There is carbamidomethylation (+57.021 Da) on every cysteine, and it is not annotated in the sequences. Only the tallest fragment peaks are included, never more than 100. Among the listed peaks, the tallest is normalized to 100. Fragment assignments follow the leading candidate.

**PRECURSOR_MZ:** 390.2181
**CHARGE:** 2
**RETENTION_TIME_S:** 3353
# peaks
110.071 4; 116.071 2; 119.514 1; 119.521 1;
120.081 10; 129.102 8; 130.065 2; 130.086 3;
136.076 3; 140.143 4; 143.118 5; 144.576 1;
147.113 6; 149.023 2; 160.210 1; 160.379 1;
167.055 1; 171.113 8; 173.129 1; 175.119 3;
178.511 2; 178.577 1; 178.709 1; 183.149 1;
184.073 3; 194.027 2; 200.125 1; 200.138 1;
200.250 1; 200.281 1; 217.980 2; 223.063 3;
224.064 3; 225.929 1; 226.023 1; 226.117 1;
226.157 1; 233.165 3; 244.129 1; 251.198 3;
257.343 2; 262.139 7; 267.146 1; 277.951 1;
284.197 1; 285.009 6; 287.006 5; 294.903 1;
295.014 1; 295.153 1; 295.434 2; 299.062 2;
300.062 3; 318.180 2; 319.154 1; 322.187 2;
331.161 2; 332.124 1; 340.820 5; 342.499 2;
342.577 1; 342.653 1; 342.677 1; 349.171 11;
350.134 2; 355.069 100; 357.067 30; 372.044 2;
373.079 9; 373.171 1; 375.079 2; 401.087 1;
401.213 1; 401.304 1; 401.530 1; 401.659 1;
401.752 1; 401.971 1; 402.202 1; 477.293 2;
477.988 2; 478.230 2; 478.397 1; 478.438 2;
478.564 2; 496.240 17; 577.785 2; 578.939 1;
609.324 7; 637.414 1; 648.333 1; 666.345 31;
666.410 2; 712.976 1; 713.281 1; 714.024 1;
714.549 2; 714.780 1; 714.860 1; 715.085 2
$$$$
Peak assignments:
F immonium	120.081
y1-18	129.102
y1-17	130.086
a2	143.118
y1	147.113
b2	171.113
y2-18	244.129
y2	262.139
b3	284.197
internal-GLF	318.180
y3-18	331.161
internal-FSD-18	332.124
y3	349.171
internal-FSD	350.134
y4-18	478.230
y4	496.240
y5	609.324
y6-18	648.333
y6	666.345
Rank 1: LGLFSDK, confident
PTMs: none
Formula: C36H58N8O11
Theoretical neutral mass: 778.4225 Da
Precursor error: -1.1 ppm
Bond coverage: 6 of 6
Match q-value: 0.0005
Observed mass: 778.422 Da
Order taken from the database: none

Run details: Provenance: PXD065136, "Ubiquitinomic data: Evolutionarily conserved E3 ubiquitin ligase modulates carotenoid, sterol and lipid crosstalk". The biological source of the sample is Phaffia rhodozyma. Sample conditions: strain: CBS 6938; material: cells; time: 12 h culture; extract: K-ε-GG ubiquitin remnant peptide enrichment. The proteins underwent trypsin digestion. Fragment spectra were generated by HCD and measured on Q Exactive HF-X.